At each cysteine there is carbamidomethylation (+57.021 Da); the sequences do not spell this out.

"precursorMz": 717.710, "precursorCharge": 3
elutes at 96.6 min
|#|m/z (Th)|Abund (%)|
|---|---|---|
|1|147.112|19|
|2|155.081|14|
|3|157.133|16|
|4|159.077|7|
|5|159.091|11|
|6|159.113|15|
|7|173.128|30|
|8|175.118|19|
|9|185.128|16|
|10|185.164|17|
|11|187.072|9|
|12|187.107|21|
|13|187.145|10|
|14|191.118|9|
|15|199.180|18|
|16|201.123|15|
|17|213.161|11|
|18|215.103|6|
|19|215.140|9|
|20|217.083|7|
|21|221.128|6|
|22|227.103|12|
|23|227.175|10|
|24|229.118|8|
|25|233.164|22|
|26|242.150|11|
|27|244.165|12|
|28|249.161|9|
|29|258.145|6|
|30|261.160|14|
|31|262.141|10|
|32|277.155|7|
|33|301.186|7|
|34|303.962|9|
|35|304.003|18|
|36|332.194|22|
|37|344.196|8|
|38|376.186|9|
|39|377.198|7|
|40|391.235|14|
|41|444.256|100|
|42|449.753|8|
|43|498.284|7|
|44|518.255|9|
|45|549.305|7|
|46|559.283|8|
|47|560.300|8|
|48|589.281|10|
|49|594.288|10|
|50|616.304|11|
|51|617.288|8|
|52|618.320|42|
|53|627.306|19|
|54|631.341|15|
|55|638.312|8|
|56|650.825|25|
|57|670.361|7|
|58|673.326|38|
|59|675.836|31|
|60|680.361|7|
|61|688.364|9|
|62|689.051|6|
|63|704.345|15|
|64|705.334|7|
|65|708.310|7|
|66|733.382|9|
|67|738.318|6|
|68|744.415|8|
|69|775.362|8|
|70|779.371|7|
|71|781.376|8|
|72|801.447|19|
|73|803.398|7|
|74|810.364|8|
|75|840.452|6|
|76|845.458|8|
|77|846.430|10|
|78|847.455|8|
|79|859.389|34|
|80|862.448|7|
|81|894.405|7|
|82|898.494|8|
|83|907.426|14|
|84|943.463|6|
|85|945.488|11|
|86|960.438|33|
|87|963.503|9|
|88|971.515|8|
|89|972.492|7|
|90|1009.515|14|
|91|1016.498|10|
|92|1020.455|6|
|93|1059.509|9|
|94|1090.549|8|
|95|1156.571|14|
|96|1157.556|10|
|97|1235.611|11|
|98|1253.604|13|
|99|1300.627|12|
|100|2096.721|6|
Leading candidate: ALFLDALGPPPVTGEGGDP[Oxidation]GVR
Estimated confidence: moderate, 70%
Other possibilities: none of these (very low, 30%)
Precursor neutral mass: 2150.108 Da
What each peak is:
175.118  y1
444.256  y4
559.283  y5
616.304  y6
673.326  y7
859.389  y9
960.438  y10
1059.509  y11
1156.571  y12
1253.604  y13
627.306  y13²⁺
675.836  y14²⁺
704.345  y15²⁺
185.128  b2
332.194  b3
560.300  b5
631.341  b6
744.415  b7
801.447  b8
898.494  b9
1235.611  y13-H2O
157.133  a2
242.150  internal ALG
258.145  internal VTG
376.186  internal FLD
391.235  internal PPPV
549.305  internal PPPVTG

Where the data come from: Origin (species): Bos taurus. The sample: material: testes parenchyma. The protease used was trypsin. The peptide ions were fragmented by HCD; the mass spectrometer was Q Exactive.